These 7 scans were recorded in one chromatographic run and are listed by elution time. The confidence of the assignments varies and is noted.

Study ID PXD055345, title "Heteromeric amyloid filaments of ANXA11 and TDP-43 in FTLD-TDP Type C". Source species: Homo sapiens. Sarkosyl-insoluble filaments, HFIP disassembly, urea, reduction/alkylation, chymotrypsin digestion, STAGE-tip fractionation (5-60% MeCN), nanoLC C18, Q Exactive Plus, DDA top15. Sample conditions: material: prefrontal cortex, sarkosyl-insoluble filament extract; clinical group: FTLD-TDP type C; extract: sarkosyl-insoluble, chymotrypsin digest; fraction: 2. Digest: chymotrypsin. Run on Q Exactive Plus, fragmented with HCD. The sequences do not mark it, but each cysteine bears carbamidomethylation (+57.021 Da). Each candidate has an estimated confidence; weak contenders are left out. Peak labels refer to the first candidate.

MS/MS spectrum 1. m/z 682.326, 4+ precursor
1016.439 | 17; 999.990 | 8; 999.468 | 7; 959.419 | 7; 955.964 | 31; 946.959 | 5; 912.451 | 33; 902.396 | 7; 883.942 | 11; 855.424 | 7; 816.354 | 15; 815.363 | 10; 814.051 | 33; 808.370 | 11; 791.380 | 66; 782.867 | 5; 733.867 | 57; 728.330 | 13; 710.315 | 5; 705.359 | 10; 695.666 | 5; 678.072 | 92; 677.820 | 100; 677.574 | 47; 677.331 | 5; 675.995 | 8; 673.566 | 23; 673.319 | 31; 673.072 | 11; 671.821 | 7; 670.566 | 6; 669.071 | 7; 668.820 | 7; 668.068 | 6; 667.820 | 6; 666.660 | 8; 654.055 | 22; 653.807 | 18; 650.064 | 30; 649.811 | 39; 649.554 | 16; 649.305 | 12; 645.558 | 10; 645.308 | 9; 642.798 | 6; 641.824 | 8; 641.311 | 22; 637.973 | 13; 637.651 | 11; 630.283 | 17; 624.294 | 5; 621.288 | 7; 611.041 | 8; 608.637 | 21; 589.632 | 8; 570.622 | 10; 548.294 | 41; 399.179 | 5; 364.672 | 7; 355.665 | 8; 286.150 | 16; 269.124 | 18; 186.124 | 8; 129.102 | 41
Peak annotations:
677.820: parent-NH3++++
678.072: parent-NH3++++ isotope
791.380: y14++
733.867: y13++
677.574: parent-H2O++++
548.294: y9++
649.811: y25++++
912.451: y17++
814.051: y24+++
955.964: y18++
650.064: y25++++ isotope
641.311: b6+
608.637: y17+++
269.124: b2-NH3+
630.283: b13++
1016.439: b11+
286.150: b2+
728.330: b7+
883.942: y16++
637.651: y18+++
815.363: b8+
705.359: y12++
570.622: y15+++
186.124: int. GK
589.632: y16+++
666.660: y19+++
355.665: b7-H2O++
364.672: b7++
855.424: y15++
902.396: b9+
621.288: b13-H2O++
999.468: y19++
959.419: b10+
946.959: y18-H2O++
399.179: b8-H2O++
695.666: y20+++
782.867: y14-NH3++
710.315: b7-H2O+
Rank 1: ERPSGNSSSGGKN(deam)GQGEPARVRCSHL via the M+1 peak
Conf.: 90%
Elemental formula: C107H177N41O41S | Measured neutral mass: 2725.275 Da (M+1 peak) | Residues whose order the peaks leave open: P3-N6, Q15-E17, P18-L26

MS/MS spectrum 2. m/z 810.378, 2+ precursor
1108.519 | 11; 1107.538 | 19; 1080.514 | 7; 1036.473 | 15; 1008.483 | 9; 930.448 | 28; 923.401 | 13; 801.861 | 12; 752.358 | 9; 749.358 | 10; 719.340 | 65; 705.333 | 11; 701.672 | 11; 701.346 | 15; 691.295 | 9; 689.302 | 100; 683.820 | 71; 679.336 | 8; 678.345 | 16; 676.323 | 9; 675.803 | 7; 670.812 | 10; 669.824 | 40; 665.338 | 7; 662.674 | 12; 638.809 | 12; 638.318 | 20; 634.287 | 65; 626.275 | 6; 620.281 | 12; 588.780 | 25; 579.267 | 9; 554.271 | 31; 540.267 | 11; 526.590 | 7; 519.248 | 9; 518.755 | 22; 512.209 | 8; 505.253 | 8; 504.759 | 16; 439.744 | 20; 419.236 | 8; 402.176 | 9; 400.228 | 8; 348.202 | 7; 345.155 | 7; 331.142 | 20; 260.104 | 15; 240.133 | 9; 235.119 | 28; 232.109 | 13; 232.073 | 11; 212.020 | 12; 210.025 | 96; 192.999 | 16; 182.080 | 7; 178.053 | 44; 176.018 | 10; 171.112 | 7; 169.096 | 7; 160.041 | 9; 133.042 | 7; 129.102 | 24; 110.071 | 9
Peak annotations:
689.302: b5+
683.820: b11++
634.287: b10++
719.340: b12++
554.271: b9++
930.448: y8+
518.755: b8++
331.142: int. ACV
1107.538: b9+
923.401: b7+
579.267: int. PHLAC
110.071: imm. H
512.209: y4+
419.236: int. PHLA
400.228: int. KRD
345.155: int. LAC
133.042: a1+
348.202: int. PHL
182.080: y1+
665.338: y11++
Rank 1: CEKRDPHLACVAY via the M+1 peak
Conf.: 99%
Elemental formula: C68H107N21O21S2 | Measured neutral mass: 1618.741 Da (M+1 peak) | Residues whose order the peaks leave open: C1-E2, K3-D5, P6-H7

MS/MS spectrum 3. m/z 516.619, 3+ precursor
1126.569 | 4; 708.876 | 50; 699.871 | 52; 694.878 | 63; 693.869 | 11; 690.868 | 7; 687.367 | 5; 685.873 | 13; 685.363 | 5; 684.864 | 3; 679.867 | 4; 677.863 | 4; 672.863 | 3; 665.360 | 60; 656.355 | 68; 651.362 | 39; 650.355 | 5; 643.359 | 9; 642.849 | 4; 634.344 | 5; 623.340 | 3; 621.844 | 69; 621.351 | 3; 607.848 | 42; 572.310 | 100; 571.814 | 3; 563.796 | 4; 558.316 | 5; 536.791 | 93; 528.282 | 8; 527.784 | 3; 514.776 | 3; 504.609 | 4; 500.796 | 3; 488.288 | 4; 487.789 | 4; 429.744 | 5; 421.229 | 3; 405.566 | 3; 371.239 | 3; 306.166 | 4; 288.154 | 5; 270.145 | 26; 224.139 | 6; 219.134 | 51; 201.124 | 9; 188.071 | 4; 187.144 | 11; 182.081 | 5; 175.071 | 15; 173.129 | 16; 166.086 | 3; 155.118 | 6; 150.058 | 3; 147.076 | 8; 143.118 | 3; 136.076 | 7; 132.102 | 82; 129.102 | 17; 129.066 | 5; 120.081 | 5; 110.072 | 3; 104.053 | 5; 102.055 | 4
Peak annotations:
572.310: b10++
536.791: b9++
132.102: y1+
621.844: b11++
656.355: b12-H2O++
665.360: b12++
699.871: b13-H2O++
219.134: y2+
708.876: b13++
175.071: int. SS
187.144: a2+
201.124: y2-H2O+
147.076: int. SS-CO
528.282: b9-NH3++
429.744: b7++
288.154: y3-H2O+
102.055: imm. E
306.166: y3+
563.796: b10-NH3++
421.229: b7-NH3++
371.239: b3+
527.784: b9-H2O++
Rank 1: TIRETTRVDAVSSL
Conf.: 99%
Elemental formula: C64H114N20O24 | Measured neutral mass: 1546.835 Da | Residues whose order the peaks leave open: T1-R3, E4-R7, V8-D9

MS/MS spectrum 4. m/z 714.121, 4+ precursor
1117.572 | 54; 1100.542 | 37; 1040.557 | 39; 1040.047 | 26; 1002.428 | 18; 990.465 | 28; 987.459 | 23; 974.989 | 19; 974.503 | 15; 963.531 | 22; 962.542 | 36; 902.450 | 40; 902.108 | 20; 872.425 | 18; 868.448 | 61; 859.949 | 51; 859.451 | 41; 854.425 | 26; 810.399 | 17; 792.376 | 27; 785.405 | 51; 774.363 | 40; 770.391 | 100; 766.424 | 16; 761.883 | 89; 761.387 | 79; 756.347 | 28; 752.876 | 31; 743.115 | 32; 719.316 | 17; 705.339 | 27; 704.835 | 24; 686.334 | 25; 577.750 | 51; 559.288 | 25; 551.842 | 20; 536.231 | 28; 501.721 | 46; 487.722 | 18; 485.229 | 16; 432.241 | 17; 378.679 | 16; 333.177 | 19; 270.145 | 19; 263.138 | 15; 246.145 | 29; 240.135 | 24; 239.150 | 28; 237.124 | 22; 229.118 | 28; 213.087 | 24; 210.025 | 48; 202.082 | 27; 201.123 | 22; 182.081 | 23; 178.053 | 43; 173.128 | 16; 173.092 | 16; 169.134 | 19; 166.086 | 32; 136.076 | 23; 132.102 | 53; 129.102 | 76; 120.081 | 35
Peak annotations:
770.391: b15++
761.883: b15-NH3++
761.387: b15-H2O++
868.448: b17++
1117.572: y10+
132.102: y1+
859.949: b17-H2O++ isotope
859.451: b17-H2O++
774.363: b7+
902.450: y8-NH3+
1040.557: y20++ isotope
1100.542: y10-NH3+
120.081: b2-H2O++
246.145: y2+
239.150: b2-H2O+
756.347: b7-H2O+
229.118: y2-NH3+
202.082: int. SN
1040.047: y20++
559.288: y10++
686.334: int. PTKTEE
240.135: b2-NH3+
201.123: int. VT
333.177: y3+
810.399: b16-NH3++
432.241: y4+
173.128: int. VT-CO
378.679: b7-H2O++
Rank 1: QKETESAPGSPRAVTPVPTKTEEVSNL via the M+1 peak
Conf.: 90%
Elemental formula: C121H202N34O45 | Measured neutral mass: 2852.455 Da (M+1 peak) | Residues whose order the peaks leave open: Q1-A7, P8-T15, P16-V17, P18-E23

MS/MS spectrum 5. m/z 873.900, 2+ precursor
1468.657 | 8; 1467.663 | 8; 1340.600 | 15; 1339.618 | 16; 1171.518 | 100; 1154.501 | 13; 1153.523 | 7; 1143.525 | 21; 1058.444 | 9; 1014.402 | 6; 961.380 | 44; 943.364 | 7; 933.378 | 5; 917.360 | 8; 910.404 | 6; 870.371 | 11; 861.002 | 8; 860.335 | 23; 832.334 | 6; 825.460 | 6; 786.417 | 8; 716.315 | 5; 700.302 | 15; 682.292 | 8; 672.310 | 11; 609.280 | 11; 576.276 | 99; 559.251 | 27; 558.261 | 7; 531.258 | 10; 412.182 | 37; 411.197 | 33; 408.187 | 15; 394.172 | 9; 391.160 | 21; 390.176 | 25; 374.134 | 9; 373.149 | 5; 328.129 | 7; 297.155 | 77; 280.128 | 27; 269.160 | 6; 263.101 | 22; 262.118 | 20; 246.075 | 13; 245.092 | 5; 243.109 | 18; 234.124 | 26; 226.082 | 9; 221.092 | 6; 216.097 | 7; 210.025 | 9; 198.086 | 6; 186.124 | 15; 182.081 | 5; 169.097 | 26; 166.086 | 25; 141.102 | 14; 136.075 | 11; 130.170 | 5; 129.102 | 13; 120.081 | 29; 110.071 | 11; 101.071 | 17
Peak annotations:
1171.518: b10+
576.276: y5+
297.155: int. PAQ
961.380: b8+
411.197: int. PAQN
120.081: imm. F
280.128: y2+
559.251: y5-NH3+
169.097: int. PA
234.124: a2+
166.086: y1+
390.176: y3-H2O+
860.335: b7+
263.101: y2-NH3+
1143.525: a10+
391.160: b3+
262.118: b2+
243.109: int. QN
101.071: imm. Q
1339.618: b12+
408.187: y3+
700.302: b6+
141.102: int. PA-CO
1154.501: b10-NH3+
110.071: imm. H
672.310: a6+
374.134: b3-NH3+
1468.657: y13-NH3+
682.292: b6-H2O+
786.417: y7+
1467.663: b13+
943.364: b8-H2O+
832.334: a7+
373.149: b3-H2O+
245.092: b2-NH3+
Rank 1: NFEATHCTPLPAQNF
Conf.: 99%
Elemental formula: C77H111N21O24S | Measured neutral mass: 1745.785 Da | Residues whose order the peaks leave open: N1-F2, A4-H6, P9-L10, P11-A12

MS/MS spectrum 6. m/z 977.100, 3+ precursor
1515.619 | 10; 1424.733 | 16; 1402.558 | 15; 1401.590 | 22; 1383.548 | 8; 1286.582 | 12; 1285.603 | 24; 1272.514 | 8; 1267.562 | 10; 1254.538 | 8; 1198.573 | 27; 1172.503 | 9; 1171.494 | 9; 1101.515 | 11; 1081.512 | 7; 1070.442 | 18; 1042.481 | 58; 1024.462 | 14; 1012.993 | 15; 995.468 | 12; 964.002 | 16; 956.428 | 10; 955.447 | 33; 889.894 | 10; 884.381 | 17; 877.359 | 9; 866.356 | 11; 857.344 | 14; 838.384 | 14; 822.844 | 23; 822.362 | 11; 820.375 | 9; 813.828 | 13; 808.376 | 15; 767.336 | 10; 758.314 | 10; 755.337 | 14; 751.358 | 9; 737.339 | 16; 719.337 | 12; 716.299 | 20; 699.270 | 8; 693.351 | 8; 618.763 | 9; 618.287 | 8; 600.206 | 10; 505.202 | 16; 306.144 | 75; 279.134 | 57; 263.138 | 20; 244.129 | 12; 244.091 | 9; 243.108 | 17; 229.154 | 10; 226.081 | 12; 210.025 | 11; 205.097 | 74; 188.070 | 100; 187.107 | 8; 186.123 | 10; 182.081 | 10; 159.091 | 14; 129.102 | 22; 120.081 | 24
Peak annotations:
306.144: y2+
205.097: y1+
1042.481: y9+
955.447: y8+
1198.573: y11+
1285.603: y12+
120.081: imm. F
1401.590: b12+
1070.442: b9+
243.108: int. NQ
884.381: b7+
505.202: b4+
737.339: b6-H2O+
808.376: y7+
755.337: b6+
1024.462: y9-H2O+
857.344: b15-NH3++
159.091: imm. W
813.828: b14-NH3++
244.129: int. DK
226.081: int. EN-H2O
822.362: b14++
1267.562: b23-H2O++
1515.619: b13+
758.314: b13++
244.091: int. EN
820.375: y15-NH3++
1172.503: b10+ isotope
1171.494: b10+
618.287: b5+
1254.538: b11-H2O+
187.107: int. VS
693.351: y6+
Rank 1: FDNQIHEADTTENQSGVSFDKTSATW via the M+1 peak
Conf.: 80%
Alternatives: FDNQIHEADTTENQ(deam)SGVSFDKTSATW [15%]
The 1 Da shift has two readings: isotope or deamidation.
Measured neutral mass: 2928.278 Da (M+1 peak)

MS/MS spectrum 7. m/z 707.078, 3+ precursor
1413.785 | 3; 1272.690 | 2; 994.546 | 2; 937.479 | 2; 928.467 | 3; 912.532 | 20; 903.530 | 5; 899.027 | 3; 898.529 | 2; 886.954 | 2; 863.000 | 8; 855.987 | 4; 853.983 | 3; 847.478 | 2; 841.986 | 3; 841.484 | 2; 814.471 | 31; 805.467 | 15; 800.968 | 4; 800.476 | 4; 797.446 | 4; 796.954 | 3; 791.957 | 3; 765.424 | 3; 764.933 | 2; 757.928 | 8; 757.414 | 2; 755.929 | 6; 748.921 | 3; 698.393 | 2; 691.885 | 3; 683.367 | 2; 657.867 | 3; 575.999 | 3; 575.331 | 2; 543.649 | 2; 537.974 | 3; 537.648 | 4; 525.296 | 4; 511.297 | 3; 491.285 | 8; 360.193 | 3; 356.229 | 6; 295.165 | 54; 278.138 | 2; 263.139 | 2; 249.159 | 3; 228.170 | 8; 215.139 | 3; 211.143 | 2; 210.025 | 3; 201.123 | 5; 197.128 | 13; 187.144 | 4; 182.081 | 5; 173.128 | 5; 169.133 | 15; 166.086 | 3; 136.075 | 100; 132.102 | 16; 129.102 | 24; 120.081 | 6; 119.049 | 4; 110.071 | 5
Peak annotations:
136.075: imm. Y
295.165: y2+
814.471: b15++
912.532: b17++
132.102: y1+
169.133: int. PV-CO
805.467: b15-H2O++
197.128: int. PV
863.000: b16++
491.285: y4+
757.928: b14++
228.170: b2+
356.229: b3+
903.530: b17-H2O++
173.128: int. VT-CO
201.123: int. VT
187.144: int. TL-CO
748.921: b14-H2O++
360.193: int. PVY
657.867: b12++
215.139: int. TL
263.139: int. VY
211.143: b2-NH3+
Rank 1: VKQTNTEKKASVVTLPVYL via the M+1 peak
Conf.: 99%
Elemental formula: C96H164N24O29 | Measured neutral mass: 2118.212 Da (M+1 peak) | Residues whose order the peaks leave open: V1-K2, T4-V12, V13-T14